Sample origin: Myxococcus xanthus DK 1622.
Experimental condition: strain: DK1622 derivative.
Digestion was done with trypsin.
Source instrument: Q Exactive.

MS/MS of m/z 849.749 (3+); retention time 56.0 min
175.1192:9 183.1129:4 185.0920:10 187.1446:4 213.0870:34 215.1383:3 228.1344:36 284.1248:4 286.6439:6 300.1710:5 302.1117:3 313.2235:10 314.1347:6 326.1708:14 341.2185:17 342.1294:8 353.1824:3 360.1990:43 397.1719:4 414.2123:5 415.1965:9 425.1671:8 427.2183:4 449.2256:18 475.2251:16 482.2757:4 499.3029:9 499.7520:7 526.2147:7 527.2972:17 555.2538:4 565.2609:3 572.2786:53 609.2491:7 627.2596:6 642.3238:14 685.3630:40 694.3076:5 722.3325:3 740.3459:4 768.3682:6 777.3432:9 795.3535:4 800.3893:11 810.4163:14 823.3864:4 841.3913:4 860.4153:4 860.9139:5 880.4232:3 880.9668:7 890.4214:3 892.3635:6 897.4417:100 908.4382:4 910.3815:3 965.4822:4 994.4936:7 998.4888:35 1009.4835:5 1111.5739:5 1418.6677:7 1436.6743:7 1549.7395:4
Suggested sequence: AGVLWDPAPSPDETLTPDLPDANR (confidence 0.99)
Mods: none; Chemical formula: C112H171N29O39; Calculated mass: 2546.2289 Da; Intensity explained: 87%; Bonds covered: 15 of 23; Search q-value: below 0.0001; Taxon: Myxococcus xanthus; Order not fixed by the main ion series: A1-V3, P7-A8, P9-S10, P11-T14, A22-N23
Marked peaks:
ion	m/z
y1	175.1192
int(PS)	185.0920
int(TL-CO)	187.1446
int(DP)	213.0870
int(TL)	215.1383
b3	228.1344
int(DPA)	284.1248
y5(2+)	286.6439
int(LW)	300.1710
int(WD)	302.1117
a4	313.2235
int(TPD)	314.1347
int(PDL)	326.1708
b4	341.2185
int(PDE)	342.1294
int(PAPS)	353.1824
y3	360.1990
int(PSPD)	397.1719
int(LWD)	415.1965
int(LTPD)	427.2183
y8(2+)	449.2256
y4	475.2251
a5	499.3029
y9(2+)	499.7520
int(PSPDE)	526.2147
b5	527.2972
y5-NH3	555.2538
int(PAPSPD)	565.2609
y5	572.2786
int(PSPDET)	627.2596
b6	642.3238
y6	685.3630
y14-H2O(2+)	768.3682
y7	800.3893
b8	810.4163
y16-H2O(2+)	860.4153
y16-H2O(2+) 13C	860.9139
y8-NH3	880.4232
y8	897.4417
b10	994.4936
y9	998.4888
y10	1111.5739
b14-H2O	1418.6677
b14	1436.6743
b15	1549.7395